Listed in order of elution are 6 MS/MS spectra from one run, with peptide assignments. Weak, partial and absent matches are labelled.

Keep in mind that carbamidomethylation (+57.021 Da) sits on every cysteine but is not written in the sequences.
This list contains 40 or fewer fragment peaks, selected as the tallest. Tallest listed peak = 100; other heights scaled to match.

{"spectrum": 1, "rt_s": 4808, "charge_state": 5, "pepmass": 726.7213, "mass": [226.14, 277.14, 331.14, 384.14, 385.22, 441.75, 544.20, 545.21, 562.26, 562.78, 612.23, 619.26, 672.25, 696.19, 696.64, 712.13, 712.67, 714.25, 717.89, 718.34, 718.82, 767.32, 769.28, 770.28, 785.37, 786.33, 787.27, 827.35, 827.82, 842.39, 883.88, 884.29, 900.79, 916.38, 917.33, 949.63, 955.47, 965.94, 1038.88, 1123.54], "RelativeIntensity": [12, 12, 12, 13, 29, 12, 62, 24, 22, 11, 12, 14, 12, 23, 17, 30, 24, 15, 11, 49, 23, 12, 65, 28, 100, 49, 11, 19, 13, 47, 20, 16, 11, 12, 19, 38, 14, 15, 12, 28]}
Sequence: GSGEKPASAPVDDTESLHSQGEEEFEM[+15.9949]PQPPHGH
P(correct): 0.85
Mass error: +1.5 ppm
Explained intensity: 49%
Observed mass: 3628.570 Da
Peptide ends: one end was not made by the enzyme
Order not fixed by the main ion series: G1-E4, K5-S8, D12-E26, P30-H34
Fragment annotation:
- 331.14: b4
- 385.22: y7(2+)
- 441.75: b10(2+)
- 544.20: y5
- 545.21: y5 isotope
- 672.25: y6
- 696.19: b8-18
- 714.25: b8
- 767.32: b9-18
- 769.28: y7
- 770.28: y7 isotope
- 785.37: b9
- 786.33: b9 isotope
- 883.88: y23(3+)
- 916.38: y8

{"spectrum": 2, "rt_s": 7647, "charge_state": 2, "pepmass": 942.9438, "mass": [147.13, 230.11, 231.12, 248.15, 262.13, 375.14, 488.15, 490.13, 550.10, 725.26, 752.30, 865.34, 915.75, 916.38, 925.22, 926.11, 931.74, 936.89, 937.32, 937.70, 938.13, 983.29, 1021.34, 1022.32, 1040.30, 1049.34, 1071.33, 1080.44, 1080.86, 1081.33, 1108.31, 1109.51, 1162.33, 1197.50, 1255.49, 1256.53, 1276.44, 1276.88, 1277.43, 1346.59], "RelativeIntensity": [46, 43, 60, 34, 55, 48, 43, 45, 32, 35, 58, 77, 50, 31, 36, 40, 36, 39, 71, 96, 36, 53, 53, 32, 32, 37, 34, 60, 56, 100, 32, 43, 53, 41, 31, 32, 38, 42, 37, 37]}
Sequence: Q[+0.9840]QNSGNFSGVISDDLFR
P(correct): 0.30
Other possibilities: QQN[+0.9840]SGNFSGVISDDLFR (0.20); QQNSGNFSGVISDDLFR as its M+1 isotope (0.10); QQNSGN[+0.9840]FSGVISDDLFR (0.10)
Observed mass: 1883.873 Da
Fragment annotation (best match):
- 230.11: a2
- 550.10: y4
- 752.30: y6
- 865.34: y7
- 1021.34: y9
- 1022.32: y9 isotope
- 1108.31: y10
- 1255.49: y11

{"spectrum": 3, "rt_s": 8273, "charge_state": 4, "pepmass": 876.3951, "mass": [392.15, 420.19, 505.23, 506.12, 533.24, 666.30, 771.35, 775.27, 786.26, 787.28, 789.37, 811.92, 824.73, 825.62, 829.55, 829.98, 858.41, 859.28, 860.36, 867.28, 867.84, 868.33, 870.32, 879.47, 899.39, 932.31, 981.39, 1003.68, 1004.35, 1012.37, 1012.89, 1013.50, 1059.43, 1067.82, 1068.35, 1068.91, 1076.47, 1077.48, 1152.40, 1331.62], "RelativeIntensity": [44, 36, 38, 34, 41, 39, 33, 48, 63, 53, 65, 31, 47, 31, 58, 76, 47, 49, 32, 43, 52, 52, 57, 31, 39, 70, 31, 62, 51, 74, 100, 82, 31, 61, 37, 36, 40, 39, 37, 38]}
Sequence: AGAGYILEDFNEAQCNTAYQCLLIADQ[+0.9840]HCR
P(correct): 0.45
Other possibilities: AGAGYILEDFNEAQCNTAYQ[+0.9840]CLLIADQHCR (0.15); AGAGYILEDFNEAQCNTAYQCLLIADQHCR as its M+1 isotope (0.05); AGAGYILEDFNEAQCN[+0.9840]TAYQCLLIADQHCR (0.05)
Observed mass: 3501.551 Da
Fragment annotation (best match):
- 420.19: b5
- 533.24: b6
- 775.27: b8
- 932.31: y15(2+)
- 1012.89: y16(2+)
- 1013.50: y8
- 1076.47: y17(2+)

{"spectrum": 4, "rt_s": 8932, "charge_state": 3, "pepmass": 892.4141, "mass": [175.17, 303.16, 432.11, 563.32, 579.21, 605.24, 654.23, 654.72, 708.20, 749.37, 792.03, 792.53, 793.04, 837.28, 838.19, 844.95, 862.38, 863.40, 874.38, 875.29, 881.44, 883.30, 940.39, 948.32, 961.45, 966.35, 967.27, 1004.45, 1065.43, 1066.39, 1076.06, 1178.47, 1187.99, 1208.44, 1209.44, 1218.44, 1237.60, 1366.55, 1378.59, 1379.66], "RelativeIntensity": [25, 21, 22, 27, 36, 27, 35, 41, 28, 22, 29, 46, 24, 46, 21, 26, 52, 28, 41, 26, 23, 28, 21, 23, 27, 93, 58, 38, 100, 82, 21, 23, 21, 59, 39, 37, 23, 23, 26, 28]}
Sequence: LLEEM[+15.9949]DQEFGVSTLVEEEFEQR as its M+2 isotope
P(correct): 0.99
Explained intensity: 55%
From protein: U4/U6.U5 tri-snRNP-associated protein 1 (Sart1, Q9Z315)
Taxon: Mus musculus
Observed mass: 2674.220 Da (M+2 peak)
Order not fixed by the main ion series: L1-E8, F9-G10, S12-T13
Fragment annotation:
- 175.17: y1
- 303.16: y2
- 432.11: y3
- 579.21: y4
- 654.72: b11(2+)
- 708.20: y5
- 837.28: y6
- 838.19: y6 isotope
- 948.32: y7-18
- 966.35: y7
- 967.27: y7 isotope
- 1004.45: b8
- 1065.43: y8
- 1066.39: y8 isotope
- 1178.47: y9
- 1208.44: b10
- 1209.44: b10 isotope
- 1366.55: y11

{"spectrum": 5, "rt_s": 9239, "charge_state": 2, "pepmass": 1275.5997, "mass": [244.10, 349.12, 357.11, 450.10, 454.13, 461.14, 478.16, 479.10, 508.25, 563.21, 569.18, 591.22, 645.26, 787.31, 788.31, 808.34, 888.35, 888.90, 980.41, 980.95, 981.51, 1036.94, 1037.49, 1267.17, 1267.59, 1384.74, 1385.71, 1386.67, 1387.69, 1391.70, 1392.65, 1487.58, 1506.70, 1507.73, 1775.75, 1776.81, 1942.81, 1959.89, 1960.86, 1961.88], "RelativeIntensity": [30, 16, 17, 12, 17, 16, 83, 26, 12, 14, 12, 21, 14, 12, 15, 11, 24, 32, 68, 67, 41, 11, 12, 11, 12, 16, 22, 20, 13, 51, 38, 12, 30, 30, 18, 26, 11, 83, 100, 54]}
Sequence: SFNEIPSPGDN[+0.9840]GWLNLYHFWR
P(correct): 0.85
Mass error: +3.3 ppm
Explained intensity: 63%
From protein: Cholesterol side-chain cleavage enzyme, mitochondrial (Cyp11a1, Q9QZ82)
Taxon: Mus musculus
Observed mass: 2549.185 Da
Order not fixed by the main ion series: S1-N3, P6-S7, P8-D10, G12-L16, F19-R21
Fragment annotation:
- 349.12: b3
- 450.10: a4
- 461.14: b4-17
- 478.16: b4
- 479.10: b4 isotope
- 508.25: y3
- 563.21: a5
- 591.22: b5
- 645.26: y4
- 808.34: y5
- 888.90: y14(2+)
- 980.41: y16(2+)
- 1037.49: y17(2+)
- 1391.70: y10
- 1392.65: y10 isotope
- 1487.58: a14
- 1506.70: y11
- 1507.73: y11 isotope
- 1775.75: y14
- 1942.81: y16-17
- 1959.89: y16
- 1960.86: y16 isotope

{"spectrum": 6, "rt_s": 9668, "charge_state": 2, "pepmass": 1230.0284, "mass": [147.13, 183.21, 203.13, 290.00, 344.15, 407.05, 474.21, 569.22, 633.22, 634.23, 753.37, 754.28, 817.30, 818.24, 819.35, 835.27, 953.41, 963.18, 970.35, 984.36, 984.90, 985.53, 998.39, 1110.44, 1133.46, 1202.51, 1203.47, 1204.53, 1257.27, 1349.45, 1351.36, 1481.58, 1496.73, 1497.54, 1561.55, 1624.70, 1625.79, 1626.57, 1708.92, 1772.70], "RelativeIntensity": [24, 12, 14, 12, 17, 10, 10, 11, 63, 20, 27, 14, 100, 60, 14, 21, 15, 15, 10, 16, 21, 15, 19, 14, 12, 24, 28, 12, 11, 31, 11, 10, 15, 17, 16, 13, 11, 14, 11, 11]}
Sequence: DSCEPVM[+15.9949]QFFGFYWPEM[+31.9898]LK
P(correct): 0.45
Other possibilities: DSCEPVM[+15.9949]QFFGFYW[+31.9898]PEMLK (0.40)
From protein: Secreted frizzled-related protein 1 (Sfrp1, Q8C4U3)
Taxon: Mus musculus
Observed mass: 2458.042 Da
Fragment annotation (best match):
- 147.13: y1
- 203.13: b2
- 474.21: b4-18
- 817.30: b7-18
- 818.24: b7-18 isotope
- 835.27: b7 or y6
- 963.18: b8
- 984.90: y15(2+)
- 998.39: y7
- 1110.44: b9
- 1202.51: y9
- 1257.27: b10
- 1349.45: y10
- 1496.73: y11
- 1497.54: y11 isotope
- 1624.70: y12 or b13

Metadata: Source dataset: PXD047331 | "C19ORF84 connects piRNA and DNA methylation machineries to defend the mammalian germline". The sample under study is from Mus musculus. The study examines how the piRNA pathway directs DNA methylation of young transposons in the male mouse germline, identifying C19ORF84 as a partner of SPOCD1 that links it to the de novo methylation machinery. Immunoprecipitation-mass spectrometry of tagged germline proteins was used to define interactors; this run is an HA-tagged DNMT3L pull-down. The peptides come from proteins digested with trypsin. Acquisition details: instrument Orbitrap Fusion Lumos, fragmentation HCD. MS2 resolution: low (0.5 m/z tolerance).